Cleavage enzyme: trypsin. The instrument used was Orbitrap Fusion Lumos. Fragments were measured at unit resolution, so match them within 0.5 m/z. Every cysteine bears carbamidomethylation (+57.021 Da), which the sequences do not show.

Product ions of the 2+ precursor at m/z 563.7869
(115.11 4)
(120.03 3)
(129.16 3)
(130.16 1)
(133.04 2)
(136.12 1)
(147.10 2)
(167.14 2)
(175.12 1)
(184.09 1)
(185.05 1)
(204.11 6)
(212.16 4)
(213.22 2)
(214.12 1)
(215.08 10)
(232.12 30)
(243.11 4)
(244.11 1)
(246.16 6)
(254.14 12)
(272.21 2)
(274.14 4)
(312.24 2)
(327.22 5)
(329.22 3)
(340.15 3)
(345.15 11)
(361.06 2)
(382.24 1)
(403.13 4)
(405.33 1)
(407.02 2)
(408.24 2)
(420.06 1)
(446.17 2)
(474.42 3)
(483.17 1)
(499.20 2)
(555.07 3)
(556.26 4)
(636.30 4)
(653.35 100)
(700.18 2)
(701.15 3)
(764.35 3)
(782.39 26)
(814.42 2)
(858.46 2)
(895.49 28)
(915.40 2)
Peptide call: ACLEPGGLGPR
Estimated probability: 99%
Competing matches: none close
Modifications: only the fixed ones; Monoisotopic mass: 1125.5601 Da; Mass error: -0.7 ppm; Bonds covered: 7 of 10; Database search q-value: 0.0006; Observed mass: 1125.559 Da; Order not shown by the fragments: A1-C2, G6-L8
Annotation: y1 (175.12), a2 (204.11), b2-NH3 (215.08), b2 (232.12), y2-H2O (254.14), y2 (272.21), y3-NH3 (312.24), y3 (329.22), b3 (345.15), y6 (556.26), y7-NH3 (636.30), y7 (653.35), y8-H2O (764.35), y8 (782.39), y9 (895.49)